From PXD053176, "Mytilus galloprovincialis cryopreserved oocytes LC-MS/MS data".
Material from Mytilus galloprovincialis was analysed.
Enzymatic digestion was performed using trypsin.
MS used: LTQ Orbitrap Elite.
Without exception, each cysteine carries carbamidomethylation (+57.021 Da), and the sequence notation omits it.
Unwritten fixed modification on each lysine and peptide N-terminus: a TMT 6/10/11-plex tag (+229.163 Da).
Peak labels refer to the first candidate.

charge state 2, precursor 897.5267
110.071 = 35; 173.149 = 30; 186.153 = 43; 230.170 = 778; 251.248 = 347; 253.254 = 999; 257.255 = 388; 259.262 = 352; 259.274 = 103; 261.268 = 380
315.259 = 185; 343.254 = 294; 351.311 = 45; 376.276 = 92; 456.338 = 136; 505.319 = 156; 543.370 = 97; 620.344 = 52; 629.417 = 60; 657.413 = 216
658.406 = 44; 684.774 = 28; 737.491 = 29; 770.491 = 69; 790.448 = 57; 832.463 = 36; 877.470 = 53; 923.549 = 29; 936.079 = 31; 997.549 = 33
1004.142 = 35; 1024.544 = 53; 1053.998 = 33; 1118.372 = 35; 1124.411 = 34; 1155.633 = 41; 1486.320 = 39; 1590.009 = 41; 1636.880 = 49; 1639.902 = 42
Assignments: y1 (376.276) | y2 (505.319) | y3 (620.344) | y5 (790.448) | y7 (1024.544) | b1 (343.254) | b2 (456.338) | b3 (543.370) | b4 (657.413) | b5 (770.491) | a1 (315.259) | a4 (629.417) | intact tag (230.170)
Match: LLSNLFSGLDEK
Confidence in the match: 99%
Modifications: only the fixed ones
Molecular formula: C76[13C]8H138N16[15N]2O24
Calculated monoisotopic mass: 1793.0340 Da
Precursor mass error: +2.7 ppm
Intensity explained: 40%
Backbone bonds with an ion: 9 of 11
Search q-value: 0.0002
From protein: Eukaryotic translation initiation factor 3 subunit M (MGAL_10B009980, A0A8B6FAS4)
Protein's organism: Mytilus galloprovincialis
Order not fixed by the main ion series: F6-S7, G8-L9